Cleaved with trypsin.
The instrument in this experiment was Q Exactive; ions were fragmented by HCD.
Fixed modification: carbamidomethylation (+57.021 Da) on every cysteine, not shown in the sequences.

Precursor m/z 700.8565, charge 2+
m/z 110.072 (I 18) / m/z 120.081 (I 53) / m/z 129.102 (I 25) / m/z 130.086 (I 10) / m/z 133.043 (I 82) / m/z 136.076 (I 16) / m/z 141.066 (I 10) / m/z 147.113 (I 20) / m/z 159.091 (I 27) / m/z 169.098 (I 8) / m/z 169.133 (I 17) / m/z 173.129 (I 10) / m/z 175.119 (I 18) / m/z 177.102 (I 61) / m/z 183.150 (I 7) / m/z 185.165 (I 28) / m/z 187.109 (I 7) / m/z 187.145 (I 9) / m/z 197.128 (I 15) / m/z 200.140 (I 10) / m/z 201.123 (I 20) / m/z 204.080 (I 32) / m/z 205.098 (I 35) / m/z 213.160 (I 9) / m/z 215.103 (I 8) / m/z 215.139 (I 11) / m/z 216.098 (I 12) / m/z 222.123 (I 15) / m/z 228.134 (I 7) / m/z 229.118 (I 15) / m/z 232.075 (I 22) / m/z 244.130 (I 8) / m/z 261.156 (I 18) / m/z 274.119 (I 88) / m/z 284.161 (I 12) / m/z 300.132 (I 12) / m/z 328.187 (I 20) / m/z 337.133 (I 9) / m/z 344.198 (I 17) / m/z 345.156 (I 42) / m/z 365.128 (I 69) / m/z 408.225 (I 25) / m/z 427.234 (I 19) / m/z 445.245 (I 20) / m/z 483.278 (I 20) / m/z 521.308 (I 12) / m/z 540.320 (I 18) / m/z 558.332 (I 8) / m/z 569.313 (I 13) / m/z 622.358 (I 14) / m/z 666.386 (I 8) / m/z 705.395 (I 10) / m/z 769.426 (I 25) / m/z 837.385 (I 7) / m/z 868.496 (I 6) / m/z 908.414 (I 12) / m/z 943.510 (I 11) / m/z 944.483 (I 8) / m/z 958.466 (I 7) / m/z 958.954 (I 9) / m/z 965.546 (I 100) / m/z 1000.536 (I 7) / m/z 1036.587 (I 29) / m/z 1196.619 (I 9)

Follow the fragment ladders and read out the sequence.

The precursor, m/z 700.8565 with charge state 2+, has neutral mass 1399.698 Da.

y ladder, read from the C-terminal end, beginning with water plus a proton (19.018):
y1 147.113: +128.095 = K
y2 261.156: +114.043 = N
y3 408.225: +147.069 = F
y4 521.308: +113.083 = L/I
y5 622.358: +101.050 = T
y6 769.426: +147.068 = F
y7 868.496: +99.070 = V
y8 965.546: +97.050 = P
y9 1036.587: +71.041 = A
y10 1196.619: +160.032 = C(+57.02)
Gap from the last y ion to MH+: 204.09 = perhaps F + G (order unknown)

For the b series, read from the N-terminus and start from a proton (1.007):
b2 205.098: +204.091 = perhaps F + G (order unknown)
b3 365.128: +160.030 = C(+57.02)

Result: {204.091}CAPVFTLFNK, incomplete where a mass is shown. L = Leu or Ile.

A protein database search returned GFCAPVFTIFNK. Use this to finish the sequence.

- GF: calculated 204.090, observed 204.091
Total: 1399.696 Da calculated, 1399.698 Da from the precursor.

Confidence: 0.99
Peaks accounted for:
120.081,immonium F
129.102,y1-H2O
130.086,y1-NH3
133.043,immonium C(cam)
147.113,y1
177.102,a2
205.098,b2
244.130,y2-NH3
261.156,y2
337.133,a3
344.198,int. PVF
365.128,b3
408.225,y3
445.245,int. PVFT
483.278,y8++
521.308,y4
558.332,int. PVFTI
622.358,y5
705.395,int. PVFTIF
769.426,y6
868.496,y7
965.546,y8
1036.587,y9
1196.619,y10